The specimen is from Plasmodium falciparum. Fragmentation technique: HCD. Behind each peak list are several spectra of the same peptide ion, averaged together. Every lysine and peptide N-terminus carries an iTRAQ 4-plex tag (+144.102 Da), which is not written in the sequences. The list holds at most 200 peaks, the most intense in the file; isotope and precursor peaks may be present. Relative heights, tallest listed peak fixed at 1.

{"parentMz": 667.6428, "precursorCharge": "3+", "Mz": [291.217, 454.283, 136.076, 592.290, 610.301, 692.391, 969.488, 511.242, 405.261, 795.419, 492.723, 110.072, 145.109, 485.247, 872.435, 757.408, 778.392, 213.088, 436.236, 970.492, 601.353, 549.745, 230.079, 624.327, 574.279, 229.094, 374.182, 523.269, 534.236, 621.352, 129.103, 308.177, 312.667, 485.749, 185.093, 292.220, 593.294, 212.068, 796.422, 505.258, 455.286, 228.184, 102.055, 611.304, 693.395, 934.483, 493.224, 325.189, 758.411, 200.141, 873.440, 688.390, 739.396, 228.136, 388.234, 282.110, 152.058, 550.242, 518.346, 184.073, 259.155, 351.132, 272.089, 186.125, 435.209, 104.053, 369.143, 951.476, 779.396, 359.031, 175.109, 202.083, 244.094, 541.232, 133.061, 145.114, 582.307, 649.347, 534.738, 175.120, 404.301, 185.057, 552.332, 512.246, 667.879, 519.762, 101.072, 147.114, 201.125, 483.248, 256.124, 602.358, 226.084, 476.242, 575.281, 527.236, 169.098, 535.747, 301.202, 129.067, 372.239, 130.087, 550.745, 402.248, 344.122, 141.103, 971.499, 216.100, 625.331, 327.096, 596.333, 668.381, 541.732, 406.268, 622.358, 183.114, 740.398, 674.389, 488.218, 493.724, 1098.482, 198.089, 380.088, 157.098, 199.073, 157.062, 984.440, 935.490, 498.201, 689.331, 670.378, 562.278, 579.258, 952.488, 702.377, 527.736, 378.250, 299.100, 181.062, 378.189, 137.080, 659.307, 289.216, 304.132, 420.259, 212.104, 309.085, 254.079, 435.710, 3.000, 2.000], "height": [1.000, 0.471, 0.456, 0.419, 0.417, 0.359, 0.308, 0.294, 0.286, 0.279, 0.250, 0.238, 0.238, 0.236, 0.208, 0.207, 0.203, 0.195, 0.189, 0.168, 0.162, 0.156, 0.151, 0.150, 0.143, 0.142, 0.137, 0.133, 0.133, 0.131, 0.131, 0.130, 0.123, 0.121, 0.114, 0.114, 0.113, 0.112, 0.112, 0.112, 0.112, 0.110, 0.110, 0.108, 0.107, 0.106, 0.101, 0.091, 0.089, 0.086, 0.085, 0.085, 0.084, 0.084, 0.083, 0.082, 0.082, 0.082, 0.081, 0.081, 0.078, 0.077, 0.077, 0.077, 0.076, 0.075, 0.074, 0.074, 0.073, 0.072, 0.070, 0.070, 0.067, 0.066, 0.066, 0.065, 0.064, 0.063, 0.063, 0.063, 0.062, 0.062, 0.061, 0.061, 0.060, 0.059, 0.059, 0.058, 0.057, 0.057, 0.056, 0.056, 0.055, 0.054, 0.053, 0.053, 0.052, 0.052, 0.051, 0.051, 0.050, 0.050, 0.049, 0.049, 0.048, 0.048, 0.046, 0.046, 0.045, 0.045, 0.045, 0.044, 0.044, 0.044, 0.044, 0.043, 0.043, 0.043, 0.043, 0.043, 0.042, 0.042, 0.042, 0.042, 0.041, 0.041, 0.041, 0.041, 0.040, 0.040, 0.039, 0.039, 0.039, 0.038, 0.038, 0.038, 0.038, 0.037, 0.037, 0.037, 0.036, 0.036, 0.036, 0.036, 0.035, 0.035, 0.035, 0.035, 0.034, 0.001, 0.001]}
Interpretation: NDHLMNDNIAS(+79.97)FNK
Posterior probability: 0.99
Not ruled out: none
Modified residues: phosphorylation on S11 | Elemental formula: C76[13C]6H130N23[15N]2O29PS | Intensity explained: 32% | Residues the ladder does not order: I9-S11
Peak identities:
- y1, 291.22
- y2, 405.26
- y3, 552.33
- b1, 259.16
- b2, 374.18
- b3, 511.24
- b3(2+), 256.12
- b4, 624.33
- b4(2+), 312.67
- b5(2+), 378.19
- b6(2+), 435.21
- b7, 984.44
- b7(2+), 492.72
- b8, 1098.48
- b8(2+), 549.75
- y2-17, 388.23
- y4-98, 621.35
- y5-98, 692.39
- b8-17(2+), 541.23
- a3, 483.25
- a4, 596.33
- internal-NDN, 344.12
- imm. M, 104.05
- imm. H, 110.07
- whole tag, 145.11
- y1+i, 292.22
- y2+i, 406.27
- b6(2+)+i, 435.71
- b7(2+)+i, 493.22
- b7(2+)+2i, 493.72
- b3+i, 512.25
- b8-17(2+)+i, 541.73
- b8(2+)+i, 550.24
- b8(2+)+2i, 550.75
- y4-98+i, 622.36
- b4+i, 625.33
- y5-98+i, 693.40